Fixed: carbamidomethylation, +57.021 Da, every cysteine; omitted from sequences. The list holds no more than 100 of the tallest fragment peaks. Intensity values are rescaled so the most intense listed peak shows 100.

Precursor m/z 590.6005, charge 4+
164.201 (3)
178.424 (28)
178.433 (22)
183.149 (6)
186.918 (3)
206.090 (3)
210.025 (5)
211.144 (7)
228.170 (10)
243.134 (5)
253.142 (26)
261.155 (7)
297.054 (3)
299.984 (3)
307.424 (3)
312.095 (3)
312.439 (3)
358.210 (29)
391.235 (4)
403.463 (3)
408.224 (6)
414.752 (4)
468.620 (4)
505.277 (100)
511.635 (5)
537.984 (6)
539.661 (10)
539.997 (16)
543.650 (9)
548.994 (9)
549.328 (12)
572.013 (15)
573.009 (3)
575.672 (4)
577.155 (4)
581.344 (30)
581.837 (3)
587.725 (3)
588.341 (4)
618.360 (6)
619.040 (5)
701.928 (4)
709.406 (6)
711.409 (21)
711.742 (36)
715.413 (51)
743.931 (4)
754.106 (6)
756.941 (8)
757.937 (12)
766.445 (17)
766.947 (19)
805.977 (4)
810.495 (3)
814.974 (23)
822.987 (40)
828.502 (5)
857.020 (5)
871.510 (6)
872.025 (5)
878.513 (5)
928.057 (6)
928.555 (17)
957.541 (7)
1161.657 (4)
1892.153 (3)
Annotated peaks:
m/z 505.277: y5+
m/z 715.413: y7+
m/z 822.987: b14++
m/z 711.742: y19+++ isotope
m/z 358.210: y7++
m/z 253.142: y5++
m/z 711.409: y19+++
m/z 766.947: b13++ isotope
m/z 766.445: b13++
m/z 549.328: b14+++ isotope
m/z 757.937: b13-NH3++
m/z 228.170: b2+
m/z 548.994: b14+++
m/z 756.941: y14++
m/z 261.155: y3+
m/z 211.144: b2-NH3+
m/z 957.541: y9+
m/z 754.106: y20+++
m/z 928.057: b16++
m/z 618.360: y6+
m/z 871.510: b15++
m/z 408.224: y4+
m/z 828.502: y8+
m/z 619.040: b16+++
m/z 243.134: internal IE
m/z 391.235: b3+
m/z 588.341: b5-NH3+
m/z 414.752: y8++
m/z 701.928: b12++
m/z 1161.657: b10+
Suggested sequence: VKYTLNKNSLKIEIPLPFGGK (0.99)
Molecular formula: C111H183N27O29; Intensity explained: 64%; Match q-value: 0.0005; Organism: Homo sapiens; Residues the ladder does not order: T4-K7, N8-L10, K11-I12, G19-K21

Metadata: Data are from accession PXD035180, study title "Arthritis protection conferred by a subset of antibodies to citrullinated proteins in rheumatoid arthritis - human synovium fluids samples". The material is from Homo sapiens. Protease for the digest: trypsin. These are HCD spectra acquired on Orbitrap Fusion Lumos.